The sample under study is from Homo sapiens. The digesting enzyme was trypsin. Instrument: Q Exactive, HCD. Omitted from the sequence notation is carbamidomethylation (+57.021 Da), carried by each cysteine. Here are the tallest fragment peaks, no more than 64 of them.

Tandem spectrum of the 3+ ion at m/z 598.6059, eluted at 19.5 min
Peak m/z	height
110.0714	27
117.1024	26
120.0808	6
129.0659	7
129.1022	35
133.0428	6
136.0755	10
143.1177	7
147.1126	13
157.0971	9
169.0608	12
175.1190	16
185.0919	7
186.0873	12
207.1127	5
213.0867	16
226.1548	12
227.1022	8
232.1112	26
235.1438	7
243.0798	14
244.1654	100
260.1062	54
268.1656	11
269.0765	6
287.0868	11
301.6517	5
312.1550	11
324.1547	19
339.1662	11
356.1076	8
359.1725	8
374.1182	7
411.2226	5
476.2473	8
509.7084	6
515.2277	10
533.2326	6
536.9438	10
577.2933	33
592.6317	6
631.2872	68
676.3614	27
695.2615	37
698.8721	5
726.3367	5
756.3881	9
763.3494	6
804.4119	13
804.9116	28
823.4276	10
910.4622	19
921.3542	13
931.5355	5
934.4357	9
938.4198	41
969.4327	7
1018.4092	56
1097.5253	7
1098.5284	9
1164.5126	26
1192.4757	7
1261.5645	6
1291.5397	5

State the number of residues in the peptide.
The peptide is 16 residues long.

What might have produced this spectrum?
#1 VCVSSPPEPDETHDPK 0.99

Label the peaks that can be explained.
110.0714,imm. H
129.1022,y1-H2O
133.0428,imm. C(cam)
147.1126,y1
226.1548,y2-H2O
232.1112,a2
244.1654,y2
260.1062,b2
324.1547,int(PPE)
359.1725,b3
515.2277,b5-H2O
533.2326,b5
631.2872,y11++
695.2615,int(PDETHD)
726.3367,y6
938.4198,y8
1164.5126,y10
1261.5645,y11

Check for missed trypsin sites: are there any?
No, none.

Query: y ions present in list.
y1, y2, y6, y8, y10 and y11.